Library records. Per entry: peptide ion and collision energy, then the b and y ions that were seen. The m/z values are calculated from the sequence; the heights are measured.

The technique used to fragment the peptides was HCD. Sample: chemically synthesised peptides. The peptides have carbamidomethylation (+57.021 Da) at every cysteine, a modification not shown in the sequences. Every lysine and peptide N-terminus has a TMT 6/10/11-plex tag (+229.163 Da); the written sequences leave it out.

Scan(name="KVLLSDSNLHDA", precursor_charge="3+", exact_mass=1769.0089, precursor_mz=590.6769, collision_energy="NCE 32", x=[205.082, 294.218, 342.141, 343.752, 400.294, 455.225, 456.836, 500.352, 557.865, 601.381, 658.403, 714.945, 1315.799], i=[10, 40, 170, 40, 80, 30, 100, 30, 260, 210, 999, 390, 20], label=["y2+", "b1++", "y3+", "b2++", "b3++", "y4+", "b4++", "b5++", "b6++", "b7++", "b8++", "b9++", "b8+"])

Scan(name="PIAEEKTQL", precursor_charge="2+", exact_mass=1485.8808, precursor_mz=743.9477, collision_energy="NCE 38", x=[440.307, 511.344, 563.847, 580.840, 614.371, 640.387, 678.400, 718.466, 769.429, 847.509, 976.551, 1047.588, 1160.672], i=[999, 500, 583, 416, 416, 749, 833, 500, 500, 416, 333, 749, 166], label=["b2+", "b3+", "b6++", "y8++", "b7++", "b4+", "b8++", "y4+", "b5+", "y5+", "y6+", "y7+", "y8+"])

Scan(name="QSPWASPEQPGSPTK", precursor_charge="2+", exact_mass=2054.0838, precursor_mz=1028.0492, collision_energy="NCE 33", x=[358.229, 376.276, 445.261, 574.376, 661.408, 718.430, 728.393, 799.430, 805.922, 815.482, 849.438, 886.462, 943.541, 1072.584, 1112.557, 1169.636, 1240.616, 1256.668, 1327.706, 1481.722, 1610.838], i=[400, 360, 519, 559, 120, 40, 240, 400, 40, 999, 40, 519, 80, 40, 120, 400, 240, 120, 80, 40, 80], label=["b1+", "y1+", "b2+", "y3+", "y4+", "y5+", "b4+", "b5+", "y13++", "y6+", "y14++", "b6+", "y7+", "y8+", "b8+", "y9+", "b9+", "y10+", "y11+", "b12+", "y13+"])

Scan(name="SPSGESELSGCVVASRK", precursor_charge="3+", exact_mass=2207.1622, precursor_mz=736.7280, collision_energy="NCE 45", x=[266.692, 317.202, 345.727, 376.276, 395.261, 444.795, 501.287, 532.377, 553.321, 558.308, 596.837, 619.409, 653.379, 687.351, 690.446, 717.900, 761.416, 774.383, 854.448, 888.583, 897.964, 903.426, 946.491, 1016.510, 1048.614, 1103.542, 1105.635, 1160.563, 1192.667, 1305.751, 1320.594, 1419.662, 1434.794, 1521.826], i=[30, 999, 40, 999, 60, 40, 260, 60, 60, 310, 80, 120, 140, 669, 220, 50, 110, 400, 80, 120, 110, 869, 100, 210, 140, 90, 300, 120, 529, 210, 80, 40, 90, 120], label=["y2++", "b1+", "y4++", "y1+", "y5++", "y6++", "b3+", "y2+", "y8++", "b4+", "y9++", "y3+", "y10++", "b5+", "y4+", "y11++", "y12++", "b6+", "y14++", "y6+", "y15++", "b7+", "y16++", "b8+", "y7+", "b9+", "y8+", "b10+", "y9+", "y10+", "b11+", "b12+", "y11+", "y12+"])